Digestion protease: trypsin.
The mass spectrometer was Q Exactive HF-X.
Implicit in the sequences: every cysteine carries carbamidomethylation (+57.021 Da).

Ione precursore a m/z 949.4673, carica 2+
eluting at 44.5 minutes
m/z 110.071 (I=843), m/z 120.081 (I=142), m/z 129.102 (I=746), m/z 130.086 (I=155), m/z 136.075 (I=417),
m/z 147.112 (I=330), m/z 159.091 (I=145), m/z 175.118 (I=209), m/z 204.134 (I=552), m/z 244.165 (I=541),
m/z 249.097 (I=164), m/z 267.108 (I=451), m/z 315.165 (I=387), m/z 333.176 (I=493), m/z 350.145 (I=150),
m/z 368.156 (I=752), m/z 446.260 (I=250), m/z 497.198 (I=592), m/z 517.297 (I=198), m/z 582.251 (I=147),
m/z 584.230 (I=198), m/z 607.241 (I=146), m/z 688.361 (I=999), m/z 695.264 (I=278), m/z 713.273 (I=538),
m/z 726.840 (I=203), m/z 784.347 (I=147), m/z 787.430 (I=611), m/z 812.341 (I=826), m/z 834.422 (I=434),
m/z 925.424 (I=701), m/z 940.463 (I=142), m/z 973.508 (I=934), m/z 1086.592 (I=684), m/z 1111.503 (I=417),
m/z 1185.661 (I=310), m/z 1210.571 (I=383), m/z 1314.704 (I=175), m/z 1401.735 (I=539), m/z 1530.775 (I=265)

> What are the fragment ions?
{"y1 +K": 147.112, "y2 +G": 204.134, "y3 +E": 333.176, "y4 +I": 446.260, "y5 +A": 517.297, "y7 +GN": 688.361, "y8 +V": 787.430, "y9 +W": 973.508, "y10 +L": 1086.592, "y11 +V": 1185.661, "y12 +E": 1314.704, "y13 +S": 1401.735, "y14 +E": 1530.775, "y15(2+) +H": 834.422, "b3 +TEH": 368.156, "b4 +E": 497.198, "b5 +S": 584.230, "b6 +E": 713.273, "b7 +V": 812.341, "b8 +L": 925.424, "b9 +W": 1111.503, "b10 +V": 1210.571, "b13(2+) +GNA": 726.840, "y1-18": 129.102, "y1-17": 130.086, "y3-18": 315.165, "b3-18": 350.145, "b6-18": 695.264, "a7": 784.347, "precursor-18(2+)": 940.463, "int. EH-18": 249.097, "int. EH": 267.108, "H immonium": 110.071, "W immonium": 159.091}

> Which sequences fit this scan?
TEHESEVLWVGNAIEGK
Confidence in the match: confident

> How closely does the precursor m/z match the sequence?
That is an error of -0.9 ppm, since the calculated m/z is 949.4682.

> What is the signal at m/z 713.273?
Assignment for m/z 713.273: b6, i.e. the first 6 residues (TEHESE), charge 1+.

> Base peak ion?
The annotation at m/z 688.361 is y7, which stands for the last 7 residues (GNAIEGK), charge 1+.

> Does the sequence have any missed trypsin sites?
No site was missed.